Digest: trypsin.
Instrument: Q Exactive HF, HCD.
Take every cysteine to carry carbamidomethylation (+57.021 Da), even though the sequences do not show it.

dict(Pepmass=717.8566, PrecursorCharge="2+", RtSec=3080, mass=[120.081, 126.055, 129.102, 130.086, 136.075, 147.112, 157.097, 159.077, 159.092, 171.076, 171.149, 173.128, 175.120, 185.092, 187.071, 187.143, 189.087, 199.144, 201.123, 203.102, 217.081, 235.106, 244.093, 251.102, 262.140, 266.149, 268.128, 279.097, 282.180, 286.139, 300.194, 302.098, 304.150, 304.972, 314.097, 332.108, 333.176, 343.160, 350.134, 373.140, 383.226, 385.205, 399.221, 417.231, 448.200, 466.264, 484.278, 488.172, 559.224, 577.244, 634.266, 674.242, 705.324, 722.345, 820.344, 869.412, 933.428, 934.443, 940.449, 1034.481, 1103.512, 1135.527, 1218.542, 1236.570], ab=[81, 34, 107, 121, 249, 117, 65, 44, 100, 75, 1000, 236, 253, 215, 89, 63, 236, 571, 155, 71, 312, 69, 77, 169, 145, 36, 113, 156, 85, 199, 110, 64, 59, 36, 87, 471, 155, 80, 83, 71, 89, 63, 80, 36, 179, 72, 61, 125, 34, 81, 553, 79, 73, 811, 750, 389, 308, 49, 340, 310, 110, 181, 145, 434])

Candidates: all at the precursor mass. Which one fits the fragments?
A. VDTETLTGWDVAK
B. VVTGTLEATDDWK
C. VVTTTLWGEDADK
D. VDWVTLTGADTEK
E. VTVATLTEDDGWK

The answer is VVTTTLWGEDADK, option C. Tally of matched b and y ions: 1 for A, 5 for B, 13 for C, 1 for D and 4 for E.

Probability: 0.99
Ion assignments: y1-H2O = 129.102 | y1-NH3 = 130.086 | y1 = 147.112 | internal GE-CO = 159.077 | immonium W = 159.092 | a2 = 171.149 | internal VT-CO = 173.128 | internal TT-H2O = 185.092 | internal GE = 187.071 | b2 = 199.144 | internal VT = 201.123 | internal TT = 203.102 | y2 = 262.140 | b3-H2O = 282.180 | internal TTT-H2O = 286.139 | b3 = 300.194 | internal GED = 302.098 | internal TTT = 304.150 | y3 = 333.176 | b4-H2O = 383.226 | internal TTTL = 417.231 | y4 = 448.200 | b5-H2O = 484.278 | y5 = 577.244 | y6 = 634.266 | y7 = 820.344 | y8 = 933.428 | y9 = 1034.481 | y10 = 1135.527 | y11 = 1236.570